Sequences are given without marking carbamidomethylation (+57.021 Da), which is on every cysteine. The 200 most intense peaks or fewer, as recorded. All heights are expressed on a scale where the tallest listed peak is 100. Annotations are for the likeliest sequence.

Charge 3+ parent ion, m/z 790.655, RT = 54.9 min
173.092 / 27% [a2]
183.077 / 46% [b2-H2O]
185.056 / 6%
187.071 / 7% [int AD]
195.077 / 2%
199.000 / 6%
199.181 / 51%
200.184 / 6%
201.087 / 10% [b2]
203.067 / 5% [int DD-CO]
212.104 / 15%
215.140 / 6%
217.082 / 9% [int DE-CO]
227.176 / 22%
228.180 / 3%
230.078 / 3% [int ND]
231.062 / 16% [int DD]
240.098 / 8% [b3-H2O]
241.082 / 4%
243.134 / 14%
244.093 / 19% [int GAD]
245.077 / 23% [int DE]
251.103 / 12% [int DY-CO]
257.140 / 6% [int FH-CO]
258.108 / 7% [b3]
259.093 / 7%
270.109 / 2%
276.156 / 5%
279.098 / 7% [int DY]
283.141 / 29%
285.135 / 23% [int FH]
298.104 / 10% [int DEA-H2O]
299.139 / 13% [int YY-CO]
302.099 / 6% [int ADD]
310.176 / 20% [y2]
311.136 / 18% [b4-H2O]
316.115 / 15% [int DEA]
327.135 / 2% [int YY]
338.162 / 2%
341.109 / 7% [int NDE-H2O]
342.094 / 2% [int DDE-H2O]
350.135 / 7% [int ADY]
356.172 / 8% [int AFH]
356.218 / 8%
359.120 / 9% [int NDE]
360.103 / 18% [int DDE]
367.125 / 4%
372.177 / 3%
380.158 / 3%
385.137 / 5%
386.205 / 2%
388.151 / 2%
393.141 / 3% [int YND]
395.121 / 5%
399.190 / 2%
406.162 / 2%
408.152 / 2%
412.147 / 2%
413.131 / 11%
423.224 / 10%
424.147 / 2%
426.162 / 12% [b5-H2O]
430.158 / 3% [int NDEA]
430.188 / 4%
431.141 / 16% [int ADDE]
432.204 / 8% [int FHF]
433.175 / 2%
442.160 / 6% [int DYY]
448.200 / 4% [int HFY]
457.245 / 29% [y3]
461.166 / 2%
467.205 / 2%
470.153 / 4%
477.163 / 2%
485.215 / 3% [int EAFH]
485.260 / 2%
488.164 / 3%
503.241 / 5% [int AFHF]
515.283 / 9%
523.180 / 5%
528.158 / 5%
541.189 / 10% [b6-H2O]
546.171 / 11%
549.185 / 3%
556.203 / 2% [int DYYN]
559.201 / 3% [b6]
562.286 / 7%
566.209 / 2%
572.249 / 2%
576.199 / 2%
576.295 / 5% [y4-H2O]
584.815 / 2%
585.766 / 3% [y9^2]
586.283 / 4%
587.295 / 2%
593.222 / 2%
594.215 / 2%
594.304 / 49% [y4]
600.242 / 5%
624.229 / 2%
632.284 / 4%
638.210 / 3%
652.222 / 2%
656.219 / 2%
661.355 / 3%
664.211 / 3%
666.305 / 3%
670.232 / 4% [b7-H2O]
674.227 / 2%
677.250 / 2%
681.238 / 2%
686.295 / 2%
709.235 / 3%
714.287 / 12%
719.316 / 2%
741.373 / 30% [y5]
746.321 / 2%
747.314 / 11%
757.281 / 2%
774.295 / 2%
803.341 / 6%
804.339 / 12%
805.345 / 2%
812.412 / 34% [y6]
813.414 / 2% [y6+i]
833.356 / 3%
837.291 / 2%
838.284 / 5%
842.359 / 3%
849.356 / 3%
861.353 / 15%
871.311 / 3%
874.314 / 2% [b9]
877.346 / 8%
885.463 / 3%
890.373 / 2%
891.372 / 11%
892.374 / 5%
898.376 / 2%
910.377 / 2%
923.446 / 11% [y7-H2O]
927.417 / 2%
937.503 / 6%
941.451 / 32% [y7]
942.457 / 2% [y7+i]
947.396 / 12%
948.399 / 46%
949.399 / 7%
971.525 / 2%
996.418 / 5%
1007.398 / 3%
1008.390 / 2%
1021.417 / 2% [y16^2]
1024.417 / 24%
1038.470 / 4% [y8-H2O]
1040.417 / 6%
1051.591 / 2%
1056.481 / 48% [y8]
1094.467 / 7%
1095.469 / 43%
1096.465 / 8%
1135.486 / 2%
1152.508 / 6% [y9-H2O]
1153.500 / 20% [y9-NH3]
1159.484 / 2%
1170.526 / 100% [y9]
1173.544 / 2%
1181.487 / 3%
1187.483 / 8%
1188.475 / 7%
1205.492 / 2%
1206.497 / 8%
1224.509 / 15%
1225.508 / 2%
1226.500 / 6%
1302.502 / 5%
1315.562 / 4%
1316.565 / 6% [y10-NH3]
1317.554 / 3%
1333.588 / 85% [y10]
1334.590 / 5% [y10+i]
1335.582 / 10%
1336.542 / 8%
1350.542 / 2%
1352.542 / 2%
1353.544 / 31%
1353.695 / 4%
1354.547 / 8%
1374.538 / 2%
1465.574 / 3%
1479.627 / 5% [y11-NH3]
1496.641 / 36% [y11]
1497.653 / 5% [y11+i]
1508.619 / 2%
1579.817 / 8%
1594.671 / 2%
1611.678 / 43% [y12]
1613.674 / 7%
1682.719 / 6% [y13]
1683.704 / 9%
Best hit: EAGADDEADYYNDEAFHFYK
Estimated probability: 0.99
Calculated mass: 2368.9397 Da
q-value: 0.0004
From protein: Tetratricopeptide repeat protein (FUT82_13150, A0A0B7GWN4)
Protein positions: 137-156
Precursor neutral mass: 2368.943 Da
Probably co-isolated: LIEEFGSGCYFEK, charge 2, m/z 789.86; its peaks: 227.176 [b2], 276.156 [y2], 356.218 [b3], 423.224 [y3], 485.260 [b4], 746.321 [y5], 803.341 [y6], 890.373 [y7], 947.396 [y8], 1094.467 [y9], 1352.542 [y11]

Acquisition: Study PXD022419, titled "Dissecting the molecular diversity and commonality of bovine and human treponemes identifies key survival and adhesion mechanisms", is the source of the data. Experimental condition: organism: Treponema phagedenis; material: cell pellet. The protease used was trypsin. Instrument: Q Exactive.